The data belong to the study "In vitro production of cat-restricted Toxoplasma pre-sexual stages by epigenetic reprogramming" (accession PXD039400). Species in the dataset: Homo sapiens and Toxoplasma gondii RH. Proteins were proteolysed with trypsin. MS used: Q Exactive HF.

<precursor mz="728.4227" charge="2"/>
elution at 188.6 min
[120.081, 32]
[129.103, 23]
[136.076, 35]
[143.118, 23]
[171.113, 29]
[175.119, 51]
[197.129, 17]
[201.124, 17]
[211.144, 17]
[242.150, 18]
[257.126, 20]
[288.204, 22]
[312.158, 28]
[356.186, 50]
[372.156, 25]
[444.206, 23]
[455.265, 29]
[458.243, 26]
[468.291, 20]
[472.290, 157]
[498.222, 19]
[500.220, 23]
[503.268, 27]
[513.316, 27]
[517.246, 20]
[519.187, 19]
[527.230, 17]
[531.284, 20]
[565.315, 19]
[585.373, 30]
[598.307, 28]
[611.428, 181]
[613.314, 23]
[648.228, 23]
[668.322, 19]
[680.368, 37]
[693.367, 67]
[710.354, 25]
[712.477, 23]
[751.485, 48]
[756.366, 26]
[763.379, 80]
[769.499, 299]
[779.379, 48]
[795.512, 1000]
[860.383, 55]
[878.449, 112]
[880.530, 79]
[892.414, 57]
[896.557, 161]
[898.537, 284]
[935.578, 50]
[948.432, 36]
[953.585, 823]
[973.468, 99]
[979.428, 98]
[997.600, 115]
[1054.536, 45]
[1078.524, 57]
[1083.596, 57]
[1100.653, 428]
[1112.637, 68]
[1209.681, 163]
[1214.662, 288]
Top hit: VAANFGTPLLPSLR, high, 99%
Mass error: +4.3 ppm; Matched intensity: 50%; Neutral mass: 1454.831 Da; Order not fixed by the main ion series: V1-A2, P8-L9, P11-S12
Annotation: 120.081 = Imm-F, 143.118 = a2, 171.113 = b2, 175.119 = y1, 201.124 = internal SL, 211.144 = internal PL, 242.150 = b3, 257.126 = internal AAN, 288.204 = y2, 455.265 = y4-17, 468.291 = y9-18(2+), 472.290 = y4, 503.268 = b5, 585.373 = y5, 795.512 = y7, 896.557 = y8, 935.578 = y9-18, 953.585 = y9, 1100.653 = y10